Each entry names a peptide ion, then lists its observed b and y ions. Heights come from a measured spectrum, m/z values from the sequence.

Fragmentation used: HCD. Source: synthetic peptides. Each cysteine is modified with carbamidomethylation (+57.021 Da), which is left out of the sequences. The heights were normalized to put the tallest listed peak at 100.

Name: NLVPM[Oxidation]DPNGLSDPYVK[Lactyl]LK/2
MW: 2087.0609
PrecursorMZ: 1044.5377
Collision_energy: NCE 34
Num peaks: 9
147.113 31 y1+
228.134 80 b2+
260.197 15 y2+
327.203 88 b3+
460.313 44 y3+
819.497 100 y6+
881.440 19 y15++
1021.556 30 y8+
1402.758 25 y12+

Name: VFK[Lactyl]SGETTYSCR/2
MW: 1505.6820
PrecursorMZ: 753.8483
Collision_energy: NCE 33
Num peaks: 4
175.119 77 y1+
247.144 28 b2+
447.260 100 b3+
973.404 41 y8+

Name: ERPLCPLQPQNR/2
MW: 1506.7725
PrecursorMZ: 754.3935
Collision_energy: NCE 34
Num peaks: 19
175.119 33 y1+
286.151 60 b2+
289.162 4 y2+
426.738 4 y7++
433.731 3 b7++
496.288 6 b4+
514.273 33 y4+
611.822 9 y10++
642.332 7 y5+
656.318 9 b5+
689.872 64 y11++
852.469 58 y7+
866.455 14 b7+
994.514 47 b8+
1012.499 21 y8+
1125.583 8 y9+
1219.625 7 b10+
1222.636 100 y10+
1333.668 12 b11+